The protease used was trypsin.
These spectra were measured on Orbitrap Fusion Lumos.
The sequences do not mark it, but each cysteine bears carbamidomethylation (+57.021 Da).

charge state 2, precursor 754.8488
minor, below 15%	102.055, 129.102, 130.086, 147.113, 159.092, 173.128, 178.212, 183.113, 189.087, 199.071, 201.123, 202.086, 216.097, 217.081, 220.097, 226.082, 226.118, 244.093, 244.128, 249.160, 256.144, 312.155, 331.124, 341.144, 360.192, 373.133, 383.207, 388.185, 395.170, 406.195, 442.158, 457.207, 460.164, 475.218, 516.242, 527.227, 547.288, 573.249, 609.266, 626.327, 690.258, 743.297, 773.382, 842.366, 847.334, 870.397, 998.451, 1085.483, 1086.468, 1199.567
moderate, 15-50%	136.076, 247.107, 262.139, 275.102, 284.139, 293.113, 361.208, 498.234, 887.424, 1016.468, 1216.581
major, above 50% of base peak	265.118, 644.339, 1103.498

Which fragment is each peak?
147.113 = y1 +K | 262.139 = y2 +D | 361.208 = y3 +V | 547.288 = y4 +W | 644.339 = y5 +P | 773.382 = y6 +E | 887.424 = y7 +N | 1016.468 = y8 +E | 1103.498 = y9 +S | 1216.581 = y10 +L | 293.113 = b2 +EY | 406.195 = b3 +L | 129.102 = y1-H2O | 130.086 = y1-NH3 | 244.128 = y2-H2O | 626.327 = y5-H2O | 870.397 = y7-NH3 | 998.451 = y8-H2O | 1085.483 = y9-H2O | 1086.468 = y9-NH3 | 275.102 = b2-H2O | 388.185 = b3-H2O | 475.218 = b4-H2O | 102.055 = a1 | 265.118 = a2 | 173.128 = int(LS-CO) | 183.113 = int(LS-H2O) | 189.087 = int(SE-CO) | 199.071 = int(SE-H2O) | 201.123 = int(LS) | 216.097 = int(EN-CO) | 217.081 = int(SE) | 226.082 = int(EN-H2O) | 244.093 = int(EN) | 256.144 = int(PW-CO) | 284.139 = int(PW) | 331.124 = int(SEN) | 341.144 = int(NEP) | 373.133 = int(ENE) | 383.207 = int(PWV) | 460.164 = int(SENE) | 498.234 = int(PWVD) | 527.227 = int(NEPW) | 136.076 = Imm-Y | 159.092 = Imm-W

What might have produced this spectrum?
EYLSENEPWVDK (0.99)